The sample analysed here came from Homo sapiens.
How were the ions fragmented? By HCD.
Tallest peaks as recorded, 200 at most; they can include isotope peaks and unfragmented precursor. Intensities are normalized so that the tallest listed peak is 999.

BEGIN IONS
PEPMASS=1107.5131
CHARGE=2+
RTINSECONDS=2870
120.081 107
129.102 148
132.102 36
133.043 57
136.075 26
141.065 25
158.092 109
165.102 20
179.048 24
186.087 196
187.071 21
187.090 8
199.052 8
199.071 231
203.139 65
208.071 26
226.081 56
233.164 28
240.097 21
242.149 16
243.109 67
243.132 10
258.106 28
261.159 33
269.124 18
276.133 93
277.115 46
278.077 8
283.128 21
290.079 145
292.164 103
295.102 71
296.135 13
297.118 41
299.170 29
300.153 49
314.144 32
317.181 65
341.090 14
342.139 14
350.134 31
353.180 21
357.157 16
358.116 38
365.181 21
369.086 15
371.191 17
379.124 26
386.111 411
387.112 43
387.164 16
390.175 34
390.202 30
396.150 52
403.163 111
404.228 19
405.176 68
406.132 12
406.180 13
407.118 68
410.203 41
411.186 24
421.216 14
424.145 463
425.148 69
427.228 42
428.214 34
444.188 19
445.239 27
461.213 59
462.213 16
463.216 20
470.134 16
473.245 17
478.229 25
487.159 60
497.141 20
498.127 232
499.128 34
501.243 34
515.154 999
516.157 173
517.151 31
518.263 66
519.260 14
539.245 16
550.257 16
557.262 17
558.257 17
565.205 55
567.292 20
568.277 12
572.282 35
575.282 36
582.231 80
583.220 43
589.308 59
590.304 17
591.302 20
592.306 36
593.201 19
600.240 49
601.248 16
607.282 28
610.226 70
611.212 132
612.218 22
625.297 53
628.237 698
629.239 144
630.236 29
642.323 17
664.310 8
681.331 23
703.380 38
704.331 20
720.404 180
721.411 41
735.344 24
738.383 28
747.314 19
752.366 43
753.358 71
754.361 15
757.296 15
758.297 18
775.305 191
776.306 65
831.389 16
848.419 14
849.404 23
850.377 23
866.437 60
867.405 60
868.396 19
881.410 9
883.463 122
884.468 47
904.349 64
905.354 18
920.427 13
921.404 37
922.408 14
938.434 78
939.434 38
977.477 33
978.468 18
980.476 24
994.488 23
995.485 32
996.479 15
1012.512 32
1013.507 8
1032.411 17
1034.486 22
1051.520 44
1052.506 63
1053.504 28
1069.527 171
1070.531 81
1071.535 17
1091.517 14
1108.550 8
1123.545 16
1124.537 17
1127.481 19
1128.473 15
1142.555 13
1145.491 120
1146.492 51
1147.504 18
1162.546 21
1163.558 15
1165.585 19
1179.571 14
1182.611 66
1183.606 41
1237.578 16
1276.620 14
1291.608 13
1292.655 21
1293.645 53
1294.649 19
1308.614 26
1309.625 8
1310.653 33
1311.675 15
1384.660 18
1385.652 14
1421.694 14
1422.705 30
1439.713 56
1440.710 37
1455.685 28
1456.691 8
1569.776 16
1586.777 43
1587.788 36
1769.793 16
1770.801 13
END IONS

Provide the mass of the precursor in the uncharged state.
Mass (neutral) 2213.012 Da, computed as (m/z − 1.00728) × 2.

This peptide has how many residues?
Length: 18 residues.

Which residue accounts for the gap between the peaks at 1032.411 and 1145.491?
Observed difference: 113.080. Matching residue: leucine or isoleucine (L/I). Residue mass: 113.084.

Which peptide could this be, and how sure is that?
[Gln->pyro-Glu]-QNC[Carbamidomethyl]ELFEQLGEYKFQNAL (confidence 99%)

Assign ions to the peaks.
immonium F	120.081
y1	132.102
immonium C(cam)	133.043
immonium Y	136.075
internal-NA-CO	158.092
internal-NA	186.087
internal-GE	187.071
internal-NA isotope	187.090
y2	203.139
b2-H2O	208.071
b2	226.081
internal-LF-CO	233.164
internal-EQ-H2O	240.097
internal-QL	242.149
internal-QN	243.109
internal-EL	243.132
internal-EQ	258.106
internal-LF	261.159
internal-FQ	276.133
internal-FE	277.115
internal-C[Carbamidomethyl]E	290.079
internal-YK	292.164
y3-H2O	299.170
y3-NH3	300.153
internal-QNA	314.144
y3	317.181
internal-GEY	350.134
internal-EQL-H2O	353.180
a3	358.116
b3-NH3	369.086
internal-EQL	371.191
b3	386.111
b3 isotope	387.112
internal-FEQ-H2O	387.164
internal-FQN	390.175
internal-ELF	390.202
internal-C[Carbamidomethyl]EL	403.163
internal-KFQ	404.228
internal-FEQ	405.176
internal-FEQ isotope	406.180
y4-H2O	427.228
y4-NH3	428.214
y4	445.239
internal-FQNA	461.213
internal-FQNA isotope	462.213
internal-LGEY	463.216
internal-GEYK	478.229
a4	487.159
b4-H2O	497.141
b4-NH3	498.127
b4-NH3 isotope	499.128
b4	515.154
b4 isotope	516.157
internal-LFEQ	518.263
internal-YKFQ	567.292
internal-EYKF	568.277
y5-NH3	575.282
y5	592.306
a5	600.240
a5 isotope	601.248
b5-H2O	610.226
b5-NH3	611.212
b5-NH3 isotope	612.218
b5	628.237
b5 isotope	629.239
b5 2nd isotope	630.236
y6-NH3	703.380
y6	720.404
y6 isotope	721.411
a6	747.314
b6-H2O	757.296
b6	775.305
b6 isotope	776.306
y7-NH3	866.437
y7	883.463
y7 isotope	884.468
b7	904.349
b7 isotope	905.354
y8-H2O	994.488
y8-NH3	995.485
y8	1012.512
y8 isotope	1013.507
b8	1032.411
y9-H2O	1051.520
y9-NH3	1052.506
y9-NH3 isotope	1053.504
y9	1069.527
y9 isotope	1070.531
y9 2nd isotope	1071.535
b9-H2O	1127.481
b9	1145.491
b9 isotope	1146.492
b9 2nd isotope	1147.504
y10-NH3	1165.585
y10	1182.611
y10 isotope	1183.606
y11-H2O	1292.655
y11-NH3	1293.645
y11-NH3 isotope	1294.649
y12-H2O	1421.694
y12	1439.713
y12 isotope	1440.710
y13	1586.777
y13 isotope	1587.788
b14	1769.793
b14 isotope	1770.801

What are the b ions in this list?
b2, b3, b4, b5, b6, b7, b8, b9 and b14.